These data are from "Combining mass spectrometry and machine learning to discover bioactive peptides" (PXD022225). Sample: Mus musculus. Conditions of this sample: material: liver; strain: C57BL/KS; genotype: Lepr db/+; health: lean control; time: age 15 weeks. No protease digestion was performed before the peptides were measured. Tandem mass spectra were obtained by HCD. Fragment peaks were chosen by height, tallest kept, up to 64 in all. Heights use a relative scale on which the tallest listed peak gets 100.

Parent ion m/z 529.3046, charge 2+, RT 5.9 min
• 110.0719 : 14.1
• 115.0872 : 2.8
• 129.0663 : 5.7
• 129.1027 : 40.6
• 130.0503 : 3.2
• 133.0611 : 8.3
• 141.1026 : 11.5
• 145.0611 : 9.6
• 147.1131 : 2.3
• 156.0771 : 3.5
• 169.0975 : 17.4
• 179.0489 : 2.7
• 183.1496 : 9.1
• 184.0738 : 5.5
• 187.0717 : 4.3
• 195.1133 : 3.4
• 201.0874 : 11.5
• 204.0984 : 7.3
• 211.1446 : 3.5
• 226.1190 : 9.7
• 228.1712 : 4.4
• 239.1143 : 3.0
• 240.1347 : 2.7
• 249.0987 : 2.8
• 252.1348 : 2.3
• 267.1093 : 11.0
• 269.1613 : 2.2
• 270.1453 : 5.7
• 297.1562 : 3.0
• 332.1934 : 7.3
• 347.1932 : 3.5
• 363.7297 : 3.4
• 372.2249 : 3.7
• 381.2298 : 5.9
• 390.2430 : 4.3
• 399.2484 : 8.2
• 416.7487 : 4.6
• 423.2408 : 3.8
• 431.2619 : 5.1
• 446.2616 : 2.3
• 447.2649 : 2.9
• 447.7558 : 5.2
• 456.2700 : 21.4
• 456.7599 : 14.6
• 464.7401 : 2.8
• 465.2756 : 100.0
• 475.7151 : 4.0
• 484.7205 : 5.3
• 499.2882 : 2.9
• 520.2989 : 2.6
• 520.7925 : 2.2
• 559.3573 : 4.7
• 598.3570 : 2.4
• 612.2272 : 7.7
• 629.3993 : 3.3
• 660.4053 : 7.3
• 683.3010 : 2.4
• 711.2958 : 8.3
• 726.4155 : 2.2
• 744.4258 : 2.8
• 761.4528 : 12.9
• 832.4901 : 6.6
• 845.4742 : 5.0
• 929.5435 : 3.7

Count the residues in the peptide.
11 residues long.

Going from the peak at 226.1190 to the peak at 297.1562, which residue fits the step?
The gap equals 71.0372 and corresponds to alanine (A), which has a residue mass of 71.0371.

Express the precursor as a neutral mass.
The expression (m/z − 1.00728) × 2 evaluates to 1056.595 Da.

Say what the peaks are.
y1 +N (133.06) | y2 +A (204.10) | y3 +K (332.19) | y4 +V (431.26) | y5 +K (559.36) | y6 +T (660.41) | y7 +T (761.45) | y7^2 (381.23) | y8 +A (832.49) | y8^2 (416.75) | y9 +P (929.54) | y9^2 (465.28) | b2 +GA (129.07) | b3 +P (226.12) | b4 +A (297.16) | b8 (726.42) | y2-NH3 (187.07) | y7-NH3 (744.43) | y7-H2O^2 (372.22) | y9-H2O^2 (456.27) | y9-NH3^2 (456.76) | a4 (269.16) | parent-H2O^2 (520.30) | parent-NH3^2 (520.79) | internal AP-CO (141.10) | internal AP (169.10) | internal KV (228.17) | internal APA (240.13) | internal PAT-H2O (252.13) | internal PAT (270.15) | internal PATTK (499.29) | internal PATTKV (598.36)

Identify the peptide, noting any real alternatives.
GAPATTKVKAN (99%)